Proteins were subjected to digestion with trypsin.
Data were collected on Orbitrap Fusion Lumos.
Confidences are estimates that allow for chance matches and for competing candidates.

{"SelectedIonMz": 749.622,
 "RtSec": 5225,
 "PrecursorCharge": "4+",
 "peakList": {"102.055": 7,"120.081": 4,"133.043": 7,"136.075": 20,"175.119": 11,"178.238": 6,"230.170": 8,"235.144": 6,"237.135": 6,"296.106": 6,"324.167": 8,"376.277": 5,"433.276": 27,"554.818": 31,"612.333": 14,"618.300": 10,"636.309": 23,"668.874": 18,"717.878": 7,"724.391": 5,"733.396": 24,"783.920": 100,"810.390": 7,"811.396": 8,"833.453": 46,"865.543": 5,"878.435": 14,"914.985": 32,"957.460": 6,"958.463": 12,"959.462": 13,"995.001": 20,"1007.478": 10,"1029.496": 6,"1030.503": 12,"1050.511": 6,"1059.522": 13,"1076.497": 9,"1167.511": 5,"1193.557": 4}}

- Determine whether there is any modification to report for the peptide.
  Yep: carbamidomethylation on C11 and a TMT 6/10/11-plex tag on K20.

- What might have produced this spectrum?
  VHSPSGALEEC[+57.0215]YVTEIDQDK[+229.1629]YAVR [secure, 99%]

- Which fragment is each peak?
  175.119 (y1+) | 865.543 (y5+) | 433.276 (y5++) | 554.818 (y7++) | 612.333 (y8++) | 668.874 (y9++) | 733.396 (y10++) | 783.920 (y11++) | 833.453 (y12++) | 914.985 (y13++) | 995.001 (y14++) | 1059.522 (y15++) | 237.135 (b2+) | 324.167 (b3+) | 636.309 (b7+) | 878.435 (b9+) | 1007.478 (b10+) | 1167.511 (b11+) | 724.391 (y10-H2O++) | 1050.511 (y15-H2O++) | 618.300 (b7-H2O+) | 102.055 (immonium E) | 133.043 (immonium C(cam)) | 136.075 (immonium Y) | 230.170 (tag ion)